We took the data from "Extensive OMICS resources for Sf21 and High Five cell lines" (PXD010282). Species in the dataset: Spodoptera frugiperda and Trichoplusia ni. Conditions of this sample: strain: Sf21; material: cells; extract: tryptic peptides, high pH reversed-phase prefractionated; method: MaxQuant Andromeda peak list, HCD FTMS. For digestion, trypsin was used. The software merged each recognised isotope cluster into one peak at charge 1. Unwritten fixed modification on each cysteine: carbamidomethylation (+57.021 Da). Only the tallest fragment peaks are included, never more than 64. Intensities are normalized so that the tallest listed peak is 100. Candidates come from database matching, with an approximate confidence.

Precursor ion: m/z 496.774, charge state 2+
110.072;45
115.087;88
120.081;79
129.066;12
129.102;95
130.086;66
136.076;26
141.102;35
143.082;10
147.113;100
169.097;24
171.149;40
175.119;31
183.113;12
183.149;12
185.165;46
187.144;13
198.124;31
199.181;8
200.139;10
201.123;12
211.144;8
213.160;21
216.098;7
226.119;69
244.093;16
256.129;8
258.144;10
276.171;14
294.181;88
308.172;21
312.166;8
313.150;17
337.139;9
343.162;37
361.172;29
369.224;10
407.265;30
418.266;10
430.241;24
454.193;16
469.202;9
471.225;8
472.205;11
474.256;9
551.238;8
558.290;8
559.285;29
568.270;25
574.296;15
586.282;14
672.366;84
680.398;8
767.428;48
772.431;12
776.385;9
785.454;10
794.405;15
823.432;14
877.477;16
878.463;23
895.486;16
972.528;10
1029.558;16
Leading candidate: PQSSSVIFK - 0.99
Modifications: none | Molecular formula: C45H73N11O14 | Theoretical neutral mass: 991.5338 Da | Intensity explained: 47% | Bond coverage: 6 of 8
Ion assignments:
120.081	Imm-F
129.102	y1-H2O
130.086	y1-NH3
147.113	y1
198.124	a2
226.119	b2
276.171	y2-H2O
294.181	y2
313.150	b3
361.172	internal SSSV
407.265	y3
469.202	b5-H2O
558.290	a6
568.270	b6-H2O
586.282	b6
680.398	y6
767.428	y7
877.477	y8-H2O
878.463	y8-NH3
895.486	y8